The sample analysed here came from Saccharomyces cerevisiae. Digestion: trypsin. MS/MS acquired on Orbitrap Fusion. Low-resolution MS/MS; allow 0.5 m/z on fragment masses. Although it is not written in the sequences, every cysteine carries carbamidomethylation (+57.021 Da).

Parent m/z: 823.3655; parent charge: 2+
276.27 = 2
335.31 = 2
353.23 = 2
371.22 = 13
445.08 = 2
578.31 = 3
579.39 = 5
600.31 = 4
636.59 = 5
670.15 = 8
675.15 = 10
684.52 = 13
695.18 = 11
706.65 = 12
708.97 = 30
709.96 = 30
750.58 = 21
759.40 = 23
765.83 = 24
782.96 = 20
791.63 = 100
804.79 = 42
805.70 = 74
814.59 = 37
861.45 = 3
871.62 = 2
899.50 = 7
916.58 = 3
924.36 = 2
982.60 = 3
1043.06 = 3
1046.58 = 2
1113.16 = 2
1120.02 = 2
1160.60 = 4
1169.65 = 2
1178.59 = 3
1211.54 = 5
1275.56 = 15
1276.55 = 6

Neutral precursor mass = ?
The m/z less the proton mass (1.00728), all multiplied by 2, is 1644.716 Da.

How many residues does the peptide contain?
Peptide length = 13 residues.

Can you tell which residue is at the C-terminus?
It is lysine (K).

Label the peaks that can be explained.
| m/z | ion |
|---|---|
| 371.22 | y3 |
| 600.31 | y5 |
| 899.50 | b7 |
| 1046.58 | b8 |
| 1160.60 | b9 |
| 1275.56 | b10 |
| 750.58 | b12++ |
| 353.23 | y3-H2O |
| 814.59 | precursor-H2O++ |
| 1276.55 | b10 M+1 |

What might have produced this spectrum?
NEQEREIM(+15.99)NDHSK
Conf.: confident

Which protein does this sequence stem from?
SWI/SNF complex subunit SWI3 (SWI3, P32591), residues 268 to 280.

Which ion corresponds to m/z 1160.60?
m/z 1160.60 corresponds to b9, i.e. the first 9 residues (NEQEREIMN), charge 1+.

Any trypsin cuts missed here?
The count is 1, after R5.